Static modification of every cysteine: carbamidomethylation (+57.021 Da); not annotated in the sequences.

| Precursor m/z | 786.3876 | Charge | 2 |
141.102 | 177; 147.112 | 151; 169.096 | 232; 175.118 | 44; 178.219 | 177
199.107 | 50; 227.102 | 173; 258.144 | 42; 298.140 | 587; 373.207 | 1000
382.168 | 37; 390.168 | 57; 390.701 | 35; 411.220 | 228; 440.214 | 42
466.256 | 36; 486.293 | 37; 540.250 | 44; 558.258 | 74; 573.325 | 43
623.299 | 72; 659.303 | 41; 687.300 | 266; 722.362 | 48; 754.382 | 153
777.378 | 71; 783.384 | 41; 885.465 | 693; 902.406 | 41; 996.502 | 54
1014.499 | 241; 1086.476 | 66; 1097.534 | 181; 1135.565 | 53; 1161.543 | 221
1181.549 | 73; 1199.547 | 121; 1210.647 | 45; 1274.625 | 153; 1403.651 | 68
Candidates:
1. PAELM(ox)EPSQSLPEK, 0.99
Measured neutral mass: 1570.761 Da
Residues whose order the peaks leave open: P1-A2, P7-Q9, P12-E13
Annotated peaks:
141.102 | 177 (a2+); 147.112 | 151 (y1+); 169.096 | 232 (b2+); 175.118 | 44 (unknown); 178.219 | 177 (unknown)
199.107 | 50 (internal EP-CO); 227.102 | 173 (internal EP); 258.144 | 42 (y2-H2O+); 298.140 | 587 (b3+); 373.207 | 1000 (y3+)
382.168 | 37 (unknown); 390.168 | 57 (internal ELM(ox)); 390.701 | 35 (unknown); 411.220 | 228 (b4+); 440.214 | 42 (unknown)
466.256 | 36 (unknown); 486.293 | 37 (y4+); 540.250 | 44 (b5-H2O+); 558.258 | 74 (b5+); 573.325 | 43 (y5+)
623.299 | 72 (b6-CH4SO+); 659.303 | 41 (a6+); 687.300 | 266 (b6+); 722.362 | 48 (unknown); 754.382 | 153 (p-CH4SO++)
777.378 | 71 (p-H2O++); 783.384 | 41 (unknown); 885.465 | 693 (y8+); 902.406 | 41 (unknown); 996.502 | 54 (y9-H2O+)
1014.499 | 241 (y9+); 1086.476 | 66 (b10+); 1097.534 | 181 (y10-CH4SO+); 1135.565 | 53 (b11-CH4SO+); 1161.543 | 221 (y10+)
1181.549 | 73 (b11-H2O+); 1199.547 | 121 (b11+); 1210.647 | 45 (unknown); 1274.625 | 153 (y11+); 1403.651 | 68 (y12+)

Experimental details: Sample details: run type: standard; material: synthetic tryptic peptide pool. The instrument was Orbitrap Fusion ETD, and the fragmentation method was HCD. These are synthetic peptides, not a digest.